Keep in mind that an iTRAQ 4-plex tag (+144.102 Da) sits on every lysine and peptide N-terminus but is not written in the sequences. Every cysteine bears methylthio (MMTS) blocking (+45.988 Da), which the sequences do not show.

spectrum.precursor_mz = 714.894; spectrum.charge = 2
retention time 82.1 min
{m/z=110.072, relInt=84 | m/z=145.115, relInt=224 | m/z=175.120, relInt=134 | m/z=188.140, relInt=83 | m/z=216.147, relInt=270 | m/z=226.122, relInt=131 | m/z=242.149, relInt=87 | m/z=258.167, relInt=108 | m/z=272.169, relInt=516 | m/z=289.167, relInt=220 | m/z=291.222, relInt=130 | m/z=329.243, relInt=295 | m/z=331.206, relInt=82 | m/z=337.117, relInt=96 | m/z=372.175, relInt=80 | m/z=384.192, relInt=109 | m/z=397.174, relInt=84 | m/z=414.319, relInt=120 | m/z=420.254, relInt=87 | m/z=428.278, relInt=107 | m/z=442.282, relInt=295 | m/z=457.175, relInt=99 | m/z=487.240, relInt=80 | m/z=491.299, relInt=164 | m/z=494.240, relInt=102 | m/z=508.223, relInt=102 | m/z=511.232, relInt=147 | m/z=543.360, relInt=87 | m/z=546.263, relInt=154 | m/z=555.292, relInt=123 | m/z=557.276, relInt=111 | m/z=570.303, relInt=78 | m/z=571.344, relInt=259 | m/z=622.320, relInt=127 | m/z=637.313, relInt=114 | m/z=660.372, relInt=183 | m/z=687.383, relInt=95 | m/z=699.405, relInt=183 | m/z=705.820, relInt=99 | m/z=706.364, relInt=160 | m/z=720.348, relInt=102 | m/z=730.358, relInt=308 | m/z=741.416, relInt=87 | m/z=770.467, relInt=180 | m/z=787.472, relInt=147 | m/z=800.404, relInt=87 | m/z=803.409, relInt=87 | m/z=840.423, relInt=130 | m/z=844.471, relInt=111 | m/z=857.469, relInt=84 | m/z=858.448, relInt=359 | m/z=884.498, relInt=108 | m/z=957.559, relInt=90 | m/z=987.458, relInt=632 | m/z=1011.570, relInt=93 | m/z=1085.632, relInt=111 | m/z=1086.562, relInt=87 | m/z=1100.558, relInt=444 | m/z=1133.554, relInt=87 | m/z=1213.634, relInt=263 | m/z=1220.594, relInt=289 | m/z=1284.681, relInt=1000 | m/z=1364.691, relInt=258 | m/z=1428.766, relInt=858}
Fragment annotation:
* 175.12 = y1+
* 216.15 = b1+
* 289.17 = y2+
* 414.32 = a3+
* 494.24 = y8++
* 546.26 = y4+
* 699.41 = b5+
* 770.47 = b6+
* 840.42 = y7-H2O+
* 858.45 = y7+
* 1100.56 = y9+
* 1213.63 = y10+
Possible identities:
  ALLEQALQENR, near certain, 99%
Cleavages seen: 9 of 10; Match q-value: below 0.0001; Protein's organism: Acidithiobacillus ferrooxidans; Neutral mass: 1427.773 Da; Residues whose order the peaks leave open: Q8-E9

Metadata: The sample was obtained from Acidithiobacillus ferrooxidans ATCC 53993. Cells washed, sonicated; proteins precipitated, reduced (TCEP), alkylated (MMTS), trypsin-digested, iTRAQ 4-plex labelled (114 control, 115 adapted 100 mM CdSO4, 116 75 mM CdSO4 shock), pooled; nanoLC C18 250 min gradient, TripleTOF 5600 IDA. The enzyme used for digestion was trypsin. Mass spectrometer: TripleTOF 5600.